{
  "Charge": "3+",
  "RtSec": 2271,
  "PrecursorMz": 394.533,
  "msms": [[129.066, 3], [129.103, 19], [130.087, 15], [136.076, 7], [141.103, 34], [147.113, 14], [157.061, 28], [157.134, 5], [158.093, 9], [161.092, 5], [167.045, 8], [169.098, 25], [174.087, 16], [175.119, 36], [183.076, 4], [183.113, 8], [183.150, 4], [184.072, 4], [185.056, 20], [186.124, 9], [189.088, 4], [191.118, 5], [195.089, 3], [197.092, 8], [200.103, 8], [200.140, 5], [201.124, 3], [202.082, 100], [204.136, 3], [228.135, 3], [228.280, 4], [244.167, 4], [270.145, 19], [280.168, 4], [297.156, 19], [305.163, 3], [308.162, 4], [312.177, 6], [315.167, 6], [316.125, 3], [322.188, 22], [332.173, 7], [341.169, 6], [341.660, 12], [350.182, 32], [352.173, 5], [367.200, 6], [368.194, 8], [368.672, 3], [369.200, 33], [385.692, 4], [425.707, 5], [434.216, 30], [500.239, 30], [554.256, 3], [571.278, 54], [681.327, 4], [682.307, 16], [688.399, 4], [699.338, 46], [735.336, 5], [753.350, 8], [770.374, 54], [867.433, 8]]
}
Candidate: SNLPAQAMGHR
ID confidence: 99%
Elemental formula: C48H80N18O15S; Calculated mass: 1180.5771 Da; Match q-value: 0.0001
Peak identities: {"202.082": "b2", "770.374": "y7", "571.278": "y5", "699.338": "y6", "175.119": "y1", "141.103": "PA-CO internal", "369.200": "y3", "500.239": "y4", "434.216": "y8^2+", "169.098": "PA internal", "185.056": "b2-NH3", "297.156": "b3-H2O", "174.087": "a2", "682.307": "y6-NH3", "341.660": "y6-NH3^2+", "158.093": "y1-NH3", "368.194": "PAQA internal", "200.103": "AQ internal", "753.350": "y7-NH3", "867.433": "y8", "312.177": "y2", "315.167": "b3", "352.173": "y3-NH3", "425.707": "y8-NH3^2+", "200.140": "NL-CO internal", "385.692": "y7^2+", "184.072": "b2-H2O", "228.135": "NL internal", "195.089": "GH internal", "554.256": "y5-NH3"}

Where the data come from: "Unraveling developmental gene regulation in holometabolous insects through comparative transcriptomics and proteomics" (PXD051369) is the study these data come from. This sample is of Bombyx mori origin. Sample details: material: whole animal; time: egg, freshly laid (white); stage: egg. Proteolysis was carried out with trypsin. Acquisition: HCD on Orbitrap Exploris 480.